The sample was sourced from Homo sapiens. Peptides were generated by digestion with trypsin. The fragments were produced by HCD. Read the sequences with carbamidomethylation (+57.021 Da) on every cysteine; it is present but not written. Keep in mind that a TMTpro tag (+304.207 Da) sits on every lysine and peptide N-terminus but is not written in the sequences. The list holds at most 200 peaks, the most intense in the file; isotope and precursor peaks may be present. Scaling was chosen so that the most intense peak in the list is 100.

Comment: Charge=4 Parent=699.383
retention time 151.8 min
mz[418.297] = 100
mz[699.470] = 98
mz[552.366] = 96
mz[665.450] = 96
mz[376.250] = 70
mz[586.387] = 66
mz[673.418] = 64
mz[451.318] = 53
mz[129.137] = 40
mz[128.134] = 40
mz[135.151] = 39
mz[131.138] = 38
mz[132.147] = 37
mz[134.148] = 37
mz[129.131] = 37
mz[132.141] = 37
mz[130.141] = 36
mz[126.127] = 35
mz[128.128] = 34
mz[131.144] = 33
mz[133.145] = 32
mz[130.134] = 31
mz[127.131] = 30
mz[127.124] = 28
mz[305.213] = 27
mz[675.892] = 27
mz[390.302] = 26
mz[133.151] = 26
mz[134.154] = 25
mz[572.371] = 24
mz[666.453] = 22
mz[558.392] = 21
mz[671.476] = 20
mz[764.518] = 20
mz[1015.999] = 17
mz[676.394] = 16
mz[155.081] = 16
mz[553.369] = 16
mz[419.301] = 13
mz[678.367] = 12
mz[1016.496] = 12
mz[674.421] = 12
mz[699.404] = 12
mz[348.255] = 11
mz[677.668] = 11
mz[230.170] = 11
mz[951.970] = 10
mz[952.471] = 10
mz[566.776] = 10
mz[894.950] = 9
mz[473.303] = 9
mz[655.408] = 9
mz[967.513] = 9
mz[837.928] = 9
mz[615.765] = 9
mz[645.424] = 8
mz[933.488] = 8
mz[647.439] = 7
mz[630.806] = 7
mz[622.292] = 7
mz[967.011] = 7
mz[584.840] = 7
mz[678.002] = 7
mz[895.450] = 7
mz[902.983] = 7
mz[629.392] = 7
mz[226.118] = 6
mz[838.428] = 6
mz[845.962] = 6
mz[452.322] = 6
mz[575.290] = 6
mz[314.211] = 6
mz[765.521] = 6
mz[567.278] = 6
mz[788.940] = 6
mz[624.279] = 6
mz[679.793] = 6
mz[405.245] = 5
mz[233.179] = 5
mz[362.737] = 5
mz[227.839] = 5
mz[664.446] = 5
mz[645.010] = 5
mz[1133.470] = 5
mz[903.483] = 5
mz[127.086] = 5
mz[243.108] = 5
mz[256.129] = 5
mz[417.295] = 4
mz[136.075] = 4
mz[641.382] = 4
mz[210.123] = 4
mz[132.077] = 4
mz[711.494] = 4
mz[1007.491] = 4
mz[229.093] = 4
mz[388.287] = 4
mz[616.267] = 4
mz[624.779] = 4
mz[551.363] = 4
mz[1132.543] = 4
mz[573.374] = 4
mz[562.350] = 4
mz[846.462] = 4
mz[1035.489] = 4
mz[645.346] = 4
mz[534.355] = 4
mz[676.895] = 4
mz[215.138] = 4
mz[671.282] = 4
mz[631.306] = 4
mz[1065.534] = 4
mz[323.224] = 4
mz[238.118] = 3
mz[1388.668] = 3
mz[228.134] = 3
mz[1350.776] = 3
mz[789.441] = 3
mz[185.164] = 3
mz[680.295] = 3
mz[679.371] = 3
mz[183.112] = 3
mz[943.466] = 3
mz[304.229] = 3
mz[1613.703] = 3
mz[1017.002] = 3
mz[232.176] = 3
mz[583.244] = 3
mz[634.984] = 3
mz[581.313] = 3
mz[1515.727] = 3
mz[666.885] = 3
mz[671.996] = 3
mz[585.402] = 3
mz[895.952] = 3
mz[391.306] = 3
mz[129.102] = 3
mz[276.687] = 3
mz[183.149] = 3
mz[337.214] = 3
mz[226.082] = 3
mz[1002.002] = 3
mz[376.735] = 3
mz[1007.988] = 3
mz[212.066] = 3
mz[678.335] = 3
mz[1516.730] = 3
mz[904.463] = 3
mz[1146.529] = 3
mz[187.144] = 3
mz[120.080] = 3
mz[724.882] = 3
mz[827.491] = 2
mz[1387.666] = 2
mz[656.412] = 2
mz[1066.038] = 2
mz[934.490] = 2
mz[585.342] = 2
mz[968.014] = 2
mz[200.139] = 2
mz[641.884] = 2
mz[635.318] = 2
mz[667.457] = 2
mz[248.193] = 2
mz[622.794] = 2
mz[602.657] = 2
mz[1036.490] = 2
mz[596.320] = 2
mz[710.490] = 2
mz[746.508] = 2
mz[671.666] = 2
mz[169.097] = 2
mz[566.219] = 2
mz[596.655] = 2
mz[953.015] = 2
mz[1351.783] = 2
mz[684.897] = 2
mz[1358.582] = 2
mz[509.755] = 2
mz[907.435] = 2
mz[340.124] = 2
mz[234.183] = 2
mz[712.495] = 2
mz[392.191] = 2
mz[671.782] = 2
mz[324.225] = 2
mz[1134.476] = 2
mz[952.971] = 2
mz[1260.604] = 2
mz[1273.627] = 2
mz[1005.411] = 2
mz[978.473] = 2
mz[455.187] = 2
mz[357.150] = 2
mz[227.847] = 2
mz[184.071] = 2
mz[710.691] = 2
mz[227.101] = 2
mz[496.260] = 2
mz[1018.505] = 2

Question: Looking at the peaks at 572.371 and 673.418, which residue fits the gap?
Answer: Difference 101.047, in line with threonine (T) (residue mass 101.048).

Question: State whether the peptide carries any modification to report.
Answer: Yes, namely phosphorylation on S12.

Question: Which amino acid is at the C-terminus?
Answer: K, that is, lysine.

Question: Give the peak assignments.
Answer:
| m/z | ion |
|---|---|
| 126.127 | reporter ion |
| 127.086 | int. PG-CO |
| 127.124 | reporter ion |
| 127.131 | reporter ion |
| 128.128 | reporter ion |
| 128.134 | reporter ion |
| 129.131 | reporter ion |
| 129.137 | reporter ion |
| 130.134 | reporter ion |
| 130.141 | reporter ion |
| 131.138 | reporter ion |
| 131.144 | reporter ion |
| 132.141 | reporter ion |
| 132.147 | reporter ion |
| 133.145 | reporter ion |
| 133.151 | reporter ion |
| 134.148 | reporter ion |
| 134.154 | reporter ion |
| 135.151 | reporter ion |
| 155.081 | int. PG |
| 187.144 | int. LT-CO |
| 200.139 | int. QV-CO |
| 215.138 | int. LT |
| 226.118 | int. PGA |
| 227.101 | int. PE |
| 228.134 | int. QV |
| 229.093 | int. NN |
| 238.118 | int. PGT-H2O |
| 243.108 | int. NQ |
| 256.129 | int. PGT |
| 276.687 | y2 2+ |
| 305.213 | whole tag |
| 357.150 | int. NNQ |
| 390.302 | a1 |
| 391.306 | a1 M+1 |
| 418.297 | b1 |
| 419.301 | b1 M+1 |
| 451.318 | y1 |
| 452.322 | y1 M+1 |
| 455.187 | int. PENN |
| 496.260 | int. PGAGGR |
| 534.355 | y2-H2O |
| 552.366 | y2 |
| 553.369 | y2 M+1 |
| 572.371 | b3 |
| 573.374 | b3 M+1 |
| 583.244 | int. PENNQ |
| 584.840 | b10 2+ |
| 585.342 | b10 2+ M+1 |
| 641.382 | b11 2+ |
| 641.884 | b11 2+ M+1 |
| 645.424 | a4 |
| 647.439 | y3-H2O |
| 655.408 | b4-H2O |
| 656.412 | b4-H2O M+1 |
| 665.450 | y3 |
| 666.453 | y3 M+1 |
| 667.457 | y3 M+2 |
| 673.418 | b4 |
| 674.421 | b4 M+1 |
| 675.892 | b12-H3PO4 2+ |
| 676.394 | b12-H3PO4 2+ M+1 |
| 676.895 | b12-H3PO4 2+ M+2 |
| 724.882 | b12 2+ |
| 746.508 | y4-H2O |
| 764.518 | y4 |
| 765.521 | y4 M+1 |
| 788.940 | b14-H3PO4 2+ |
| 789.441 | b14-H3PO4 2+ M+1 |
| 827.491 | b6 |
| 837.928 | b14 2+ |
| 838.428 | b14 2+ M+1 |
| 845.962 | b15-H3PO4 2+ |
| 846.462 | b15-H3PO4 2+ M+1 |
| 894.950 | b15 2+ |
| 895.450 | b15 2+ M+1 |
| 895.952 | b15 2+ M+2 |
| 902.983 | b16-H3PO4 2+ |
| 903.483 | b16-H3PO4 2+ M+1 |
| 943.466 | b16-NH3 2+ |
| 951.970 | b16 2+ |
| 952.471 | b16 2+ M+1 |
| 952.971 | b16 2+ M+2 |
| 967.011 | b17-H3PO4 2+ |
| 967.513 | b17-H3PO4 2+ M+1 |
| 968.014 | b17-H3PO4 2+ M+2 |
| 1007.491 | b17-NH3 2+ |
| 1007.988 | b17-NH3 2+ M+1 |
| 1015.999 | b17 2+ |
| 1016.496 | b17 2+ M+1 |
| 1017.002 | b17 2+ M+2 |
| 1065.534 | b18 2+ |
| 1066.038 | b18 2+ M+1 |
| 1350.776 | b12-H3PO4 |
| 1351.783 | b12-H3PO4 M+1 |

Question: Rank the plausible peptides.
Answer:
1. IPGTPGAGGRLS(+79.97)PENNQVLTK | near certain

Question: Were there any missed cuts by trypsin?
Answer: 1; cleavage was missed after R10.

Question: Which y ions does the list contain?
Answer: y1, y2, y3 and y4.

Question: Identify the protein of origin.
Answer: Transcription initiation factor TFIID subunit 12 (TAF12, Q16514), residues 40 to 60.

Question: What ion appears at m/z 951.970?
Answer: Ion: b16 2+. m/z: 951.970. Corresponds to the first 16 residues (IPGTPGAGGRLSPENN), charge 2+.